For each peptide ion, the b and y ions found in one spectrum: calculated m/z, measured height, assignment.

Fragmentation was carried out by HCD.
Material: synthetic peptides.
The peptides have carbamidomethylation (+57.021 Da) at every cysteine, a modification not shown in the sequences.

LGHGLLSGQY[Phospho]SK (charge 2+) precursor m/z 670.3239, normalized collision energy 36
147.113 18 y1
171.113 5 b2
234.145 29 y2
308.172 80 b3
365.193 59 b4
477.174 58 y3
478.277 52 b5
585.271 78 y10++
591.361 18 b6
605.233 8 y4
613.782 17 y11++
662.255 63 y5
678.393 6 b7
735.415 3 b8
749.287 100 y6
862.371 64 y7
863.473 6 b9
975.455 28 y8
1032.476 93 y9
1106.503 4 b10
1169.535 1 y10
1226.557 2 y11

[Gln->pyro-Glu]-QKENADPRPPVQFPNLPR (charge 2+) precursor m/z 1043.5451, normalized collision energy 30
582.830 1 y10++
669.284 2 b6
709.407 100 y12++
1164.652 2 y10

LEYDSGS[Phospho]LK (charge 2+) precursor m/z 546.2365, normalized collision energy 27
147.113 6 y1
243.134 91 b2
260.197 4 y2
406.197 3 b3
425.173 5 y7++
427.195 1 y3
484.217 2 y4
489.694 3 y8++
521.224 2 b4
571.249 17 y5
686.276 20 y6
849.339 100 y7
978.382 20 y8

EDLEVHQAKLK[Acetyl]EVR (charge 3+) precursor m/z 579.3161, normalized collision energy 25
175.119 3 y1
245.077 23 b2
274.187 24 y2
343.713 6 y5++
358.161 8 b3
403.230 3 y3
407.761 5 y6++
443.279 5 y7++
487.203 8 b4
507.309 20 y8++
575.838 100 y9++
586.272 3 b5
625.372 61 y10++
667.359 2 b11++
686.420 9 y5
689.894 75 y11++
731.880 17 b12++
746.436 67 y12++
803.949 21 y13++
885.552 3 y7
922.427 2 b8
1013.610 2 y8

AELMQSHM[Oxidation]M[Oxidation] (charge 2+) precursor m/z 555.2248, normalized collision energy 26
166.053 9 y1
201.087 100 b2
313.089 8 y2
314.171 62 b3
333.123 3 y5++
398.643 12 y6++
445.212 8 b4
450.148 14 y3
455.185 89 y7++
519.706 6 y8++
537.180 42 y4
573.270 4 b5
660.302 1 b6
665.238 58 y5
796.279 92 y6
909.363 82 y7
944.396 3 b8
1038.405 2 y8

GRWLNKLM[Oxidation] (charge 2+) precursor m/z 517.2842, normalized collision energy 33
166.053 65 y1
214.130 14 b2
279.137 34 y2
378.219 3 b6++
400.209 8 b3
407.232 11 y3
434.761 59 b7++
488.773 2 y7++
513.293 35 b4
521.275 6 y4
627.336 48 b5
634.359 6 y5
755.431 100 b6
820.439 5 y6
868.515 31 b7

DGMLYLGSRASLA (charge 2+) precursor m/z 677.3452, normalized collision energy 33
173.056 5 b2
203.139 10 y2
304.096 100 b3
417.180 24 b4
517.309 5 y5
580.244 7 b5
604.341 9 y6
661.363 76 y7
693.328 1 b6
774.447 61 y8
937.510 53 y9
993.482 2 b9
1050.594 13 y10
1064.519 2 b10
1151.551 5 b11

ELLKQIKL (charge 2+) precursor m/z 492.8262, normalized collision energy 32
132.102 81 y1
243.134 64 b2
260.197 73 y2
315.221 6 y5++
356.218 7 b3
371.763 25 y6++
373.281 13 y3
427.279 63 b7++
428.305 24 y7++
484.313 100 b4
501.340 32 y4
612.372 32 b5
629.434 66 y5
725.456 38 b6
742.519 87 y6

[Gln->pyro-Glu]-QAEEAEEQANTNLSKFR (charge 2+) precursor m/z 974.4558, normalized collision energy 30
175.119 25 y1
183.076 14 b2
312.119 79 b3
322.187 38 y2
441.162 100 b4
450.282 22 y3
490.270 1 y8++
512.199 79 b5
525.788 3 y9++
537.314 48 y4
589.817 11 y10++
641.241 37 b6
650.398 18 y5
654.339 21 y11++
718.860 15 y12++
754.379 21 y13++
764.441 22 y6
770.284 13 b7
818.900 10 y14++
865.489 25 y7
883.421 4 y15++
898.342 3 b8
969.380 13 b9
979.532 50 y8
1050.569 59 y9
1178.628 37 y10
1184.470 3 b11
1307.670 34 y11
1411.597 3 b13
1436.713 20 y12
1507.750 8 y13
1773.793 1 b16